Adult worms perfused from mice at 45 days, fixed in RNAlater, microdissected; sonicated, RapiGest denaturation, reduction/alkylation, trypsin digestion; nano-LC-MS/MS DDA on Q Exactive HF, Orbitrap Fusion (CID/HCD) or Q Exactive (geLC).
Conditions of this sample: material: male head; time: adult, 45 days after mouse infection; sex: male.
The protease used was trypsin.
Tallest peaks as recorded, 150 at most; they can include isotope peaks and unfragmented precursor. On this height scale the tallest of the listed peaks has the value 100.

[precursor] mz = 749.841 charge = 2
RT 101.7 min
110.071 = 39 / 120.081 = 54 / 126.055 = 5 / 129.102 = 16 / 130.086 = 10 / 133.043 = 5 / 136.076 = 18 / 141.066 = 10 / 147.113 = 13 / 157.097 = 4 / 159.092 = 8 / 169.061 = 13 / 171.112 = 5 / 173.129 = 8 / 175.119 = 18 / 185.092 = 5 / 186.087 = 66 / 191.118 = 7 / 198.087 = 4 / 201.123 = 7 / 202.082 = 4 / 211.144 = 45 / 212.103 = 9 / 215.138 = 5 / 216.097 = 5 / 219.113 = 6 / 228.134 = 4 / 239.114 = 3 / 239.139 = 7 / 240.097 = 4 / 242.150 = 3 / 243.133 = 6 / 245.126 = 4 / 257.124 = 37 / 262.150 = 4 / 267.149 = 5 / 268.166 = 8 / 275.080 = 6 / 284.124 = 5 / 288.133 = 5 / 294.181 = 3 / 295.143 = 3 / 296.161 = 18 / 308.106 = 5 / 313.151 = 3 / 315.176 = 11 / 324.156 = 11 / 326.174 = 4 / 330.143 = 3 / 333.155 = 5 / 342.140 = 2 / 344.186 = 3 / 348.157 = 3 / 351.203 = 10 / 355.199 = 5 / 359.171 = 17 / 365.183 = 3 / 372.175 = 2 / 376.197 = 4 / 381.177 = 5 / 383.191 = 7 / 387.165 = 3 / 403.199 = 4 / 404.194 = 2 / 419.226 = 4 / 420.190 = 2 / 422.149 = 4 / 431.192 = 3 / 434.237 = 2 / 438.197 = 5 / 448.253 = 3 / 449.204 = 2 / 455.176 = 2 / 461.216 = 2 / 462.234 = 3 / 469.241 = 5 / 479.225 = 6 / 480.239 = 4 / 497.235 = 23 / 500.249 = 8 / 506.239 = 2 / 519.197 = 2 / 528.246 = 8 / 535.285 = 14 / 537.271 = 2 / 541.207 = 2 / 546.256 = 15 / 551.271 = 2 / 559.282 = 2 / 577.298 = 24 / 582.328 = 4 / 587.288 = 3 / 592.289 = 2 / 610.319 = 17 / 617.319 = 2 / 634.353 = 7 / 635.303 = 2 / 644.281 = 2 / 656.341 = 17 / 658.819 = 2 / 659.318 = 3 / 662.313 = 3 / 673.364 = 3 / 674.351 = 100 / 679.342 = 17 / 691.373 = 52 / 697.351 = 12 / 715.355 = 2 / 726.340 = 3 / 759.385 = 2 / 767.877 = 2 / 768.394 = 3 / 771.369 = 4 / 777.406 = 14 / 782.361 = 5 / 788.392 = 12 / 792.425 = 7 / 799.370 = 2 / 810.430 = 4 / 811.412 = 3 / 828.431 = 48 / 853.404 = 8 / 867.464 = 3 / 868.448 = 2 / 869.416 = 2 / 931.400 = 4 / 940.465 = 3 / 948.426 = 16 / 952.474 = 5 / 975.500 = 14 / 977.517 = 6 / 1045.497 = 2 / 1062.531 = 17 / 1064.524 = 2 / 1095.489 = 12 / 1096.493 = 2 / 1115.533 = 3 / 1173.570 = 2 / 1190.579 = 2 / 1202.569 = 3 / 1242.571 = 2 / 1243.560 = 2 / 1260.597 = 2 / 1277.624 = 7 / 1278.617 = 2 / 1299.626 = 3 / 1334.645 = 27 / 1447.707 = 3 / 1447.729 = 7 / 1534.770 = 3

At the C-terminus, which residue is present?
K, lysine.

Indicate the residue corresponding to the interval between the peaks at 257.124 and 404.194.
Spacing 147.070 -> phenylalanine (F), residue mass 147.068.

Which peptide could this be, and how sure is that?
ANAFFC(cam)NPPEGFK (near certain, 99%)

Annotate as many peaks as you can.
147.113 → y_1 +K
294.181 → y_2 +F
351.203 → y_3 +G
577.298 → y_5 +PE
674.351 → y_6 +P
788.392 → y_7 +N
948.426 → y_8 +C(cam)
1095.489 → y_9 +F
1242.571 → y_10 +F
186.087 → b_2 +AN
257.124 → b_3 +A
404.194 → b_4 +F
129.102 → y_1-H2O
130.086 → y_1-NH3
462.234 → y_4-H2O
559.282 → y_5-H2O
656.341 → y_6-H2O
771.369 → y_7-NH3
931.400 → y_8-NH3
169.061 → b_2-NH3
239.114 → b_3-H2O
240.097 → b_3-NH3
387.165 → b_4-NH3
376.197 → a_4
284.124 → int PEG
324.156 → int PPE
333.155 → int NAF
381.177 → int PPEG
422.149 → int FC(cam)N
431.192 → int PEGF
438.197 → int NPPE
455.176 → int FFC(cam)
528.246 → int PPEGF
120.081 → imm(F)
133.043 → imm(C(cam))
1096.493 → y_9 13C

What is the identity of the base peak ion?
The ion at m/z 674.351 is y_6, corresponding to the last 6 residues (PPEGFK), charge 1+.

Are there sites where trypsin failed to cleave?
Missed cleavages: none.

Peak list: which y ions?
y1, y2, y3, y5, y6, y7, y8, y9 and y10.